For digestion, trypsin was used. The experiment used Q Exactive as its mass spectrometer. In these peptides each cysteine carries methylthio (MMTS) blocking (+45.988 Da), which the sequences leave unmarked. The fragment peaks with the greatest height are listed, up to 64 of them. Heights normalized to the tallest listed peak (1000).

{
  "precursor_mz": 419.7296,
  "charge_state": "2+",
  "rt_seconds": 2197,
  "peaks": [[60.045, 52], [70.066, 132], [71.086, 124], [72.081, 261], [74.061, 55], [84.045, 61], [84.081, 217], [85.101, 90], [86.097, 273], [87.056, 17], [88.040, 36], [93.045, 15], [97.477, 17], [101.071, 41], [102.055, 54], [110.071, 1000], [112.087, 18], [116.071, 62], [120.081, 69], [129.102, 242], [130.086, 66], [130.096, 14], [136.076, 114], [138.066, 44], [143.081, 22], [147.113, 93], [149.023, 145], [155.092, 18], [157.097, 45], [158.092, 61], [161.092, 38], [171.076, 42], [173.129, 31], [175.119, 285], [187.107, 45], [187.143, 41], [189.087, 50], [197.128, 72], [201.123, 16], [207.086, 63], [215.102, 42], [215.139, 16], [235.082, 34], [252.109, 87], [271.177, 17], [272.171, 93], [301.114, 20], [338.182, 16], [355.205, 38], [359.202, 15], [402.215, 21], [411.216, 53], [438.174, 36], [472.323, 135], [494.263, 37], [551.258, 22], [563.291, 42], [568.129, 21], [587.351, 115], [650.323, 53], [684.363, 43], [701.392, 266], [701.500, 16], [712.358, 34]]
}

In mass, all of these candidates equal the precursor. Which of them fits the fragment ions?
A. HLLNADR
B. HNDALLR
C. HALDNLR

B, sequence HNDALLR. Matched b and y ion counts: 2 for A, 7 for B and 3 for C.

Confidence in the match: firm, 99%
Matched peaks: {"y1": 175.119, "y4": 472.323, "y5": 587.351, "y6": 701.392, "b2": 252.109, "b4": 438.174, "b5": 551.258, "y1-NH3": 158.092, "y2-NH3": 271.177, "y6-NH3": 684.363, "b2-NH3": 235.082, "precursor-NH3++": 411.216, "internal NDA": 301.114, "imm. L/I": 86.097, "imm. N": 87.056, "imm. D": 88.040, "imm. H": 110.071, "imm. R-NH3": 112.087}